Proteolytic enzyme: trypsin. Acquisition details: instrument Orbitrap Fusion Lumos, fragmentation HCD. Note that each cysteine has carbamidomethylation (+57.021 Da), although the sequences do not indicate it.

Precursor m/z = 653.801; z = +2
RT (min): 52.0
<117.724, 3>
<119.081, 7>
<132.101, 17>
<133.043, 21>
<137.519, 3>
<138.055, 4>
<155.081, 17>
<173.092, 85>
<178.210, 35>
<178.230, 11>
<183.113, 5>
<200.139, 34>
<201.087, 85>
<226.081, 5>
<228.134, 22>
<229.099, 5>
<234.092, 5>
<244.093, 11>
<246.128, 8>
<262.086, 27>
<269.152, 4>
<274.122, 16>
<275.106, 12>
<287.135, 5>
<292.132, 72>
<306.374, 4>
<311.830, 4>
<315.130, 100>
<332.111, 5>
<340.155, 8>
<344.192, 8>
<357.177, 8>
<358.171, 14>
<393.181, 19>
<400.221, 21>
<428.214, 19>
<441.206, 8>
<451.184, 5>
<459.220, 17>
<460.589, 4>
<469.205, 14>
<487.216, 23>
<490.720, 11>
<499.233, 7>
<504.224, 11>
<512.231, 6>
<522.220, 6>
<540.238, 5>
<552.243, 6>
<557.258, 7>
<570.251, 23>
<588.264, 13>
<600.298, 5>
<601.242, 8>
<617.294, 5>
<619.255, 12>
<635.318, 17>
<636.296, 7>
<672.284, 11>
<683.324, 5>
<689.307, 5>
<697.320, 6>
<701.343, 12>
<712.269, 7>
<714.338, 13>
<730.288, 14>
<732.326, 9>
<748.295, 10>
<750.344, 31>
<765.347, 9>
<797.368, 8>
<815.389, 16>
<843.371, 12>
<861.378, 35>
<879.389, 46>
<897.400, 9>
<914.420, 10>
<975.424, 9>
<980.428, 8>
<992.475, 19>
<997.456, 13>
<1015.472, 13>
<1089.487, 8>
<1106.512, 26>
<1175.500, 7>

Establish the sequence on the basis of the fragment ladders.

The 2+ precursor at m/z 653.801 corresponds to a neutral mass of 1305.587 Da.

y series (read from the C-terminus; start 19.018, water plus a proton):
y1 132.101: +113.083 = L/I
y2 292.132: +160.031 = C(+57.02)
y3 393.181: +101.049 = T
y(n) 635.318: +242.137 = possibly E + L/I, or K + N
y(n) 750.344: +115.026 = D
y(n) 879.389: +129.045 = E
y(n) 992.475: +113.086 = L/I
y(n) 1106.512: +114.037 = N
Last y ion to whole peptide (MH+): 200.08 = possibly A + E

Start at 1.007 (a proton) and follow the b series from the N-terminus:
b2 201.087: +200.080 = possibly A + E
b3 315.130: +114.043 = N
b4 428.214: +113.084 = L/I
b5 557.258: +129.044 = E
b6 672.284: +115.026 = D
b(n) 914.420: +242.136 = possibly E + L/I, or K + N
b(n) 1015.472: +101.052 = T
b(n) 1175.500: +160.028 = C(+57.02)
Step from the final b ion to the whole peptide (MH+ - H2O): 113.08 = L/I

Partial sequence: {200.080}NLED{242.136}TCL. I and L are not distinguished.

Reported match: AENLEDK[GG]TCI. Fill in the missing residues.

AE weighs 200.080, for the gap of 200.080.
K[GG] weighs 242.138, for the gap of 242.136.
Whole peptide: calculated 1305.587 Da, measured 1305.587.

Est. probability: 99%
Marked peaks: 132.10: y1; 292.13: y2; 393.18: y3; 635.32: y4; 750.34: y5; 879.39: y6; 992.48: y7; 1106.51: y8; 201.09: b2; 315.13: b3; 428.21: b4; 557.26: b5; 672.28: b6; 914.42: b7; 1015.47: b8; 1175.50: b9; 274.12: y2-H2O; 732.33: y5-H2O; 861.38: y6-H2O; 1089.49: y8-NH3; 540.24: b5-NH3; 897.40: b7-NH3; 997.46: b8-H2O; 499.23: b8-H2O^2+; 173.09: a2; 287.14: a3; 400.22: a4; 200.14: internal NL-CO; 226.08: internal EN-H2O; 228.13: internal NL; 234.09: internal TC-CO; 244.09: internal EN; 262.09: internal TC; 344.19: internal K[GG]T; 357.18: internal ENL; 358.17: internal DK[GG]; 441.21: internal DK[GG]T-H2O; 459.22: internal DK[GG]T; 469.21: internal EDK[GG]-H2O; 487.22: internal EDK[GG]; 504.22: internal K[GG]TC; 588.26: internal EDK[GG]T; 600.30: internal LEDK[GG]; 619.26: internal DK[GG]TC; 133.04: imm(C(cam))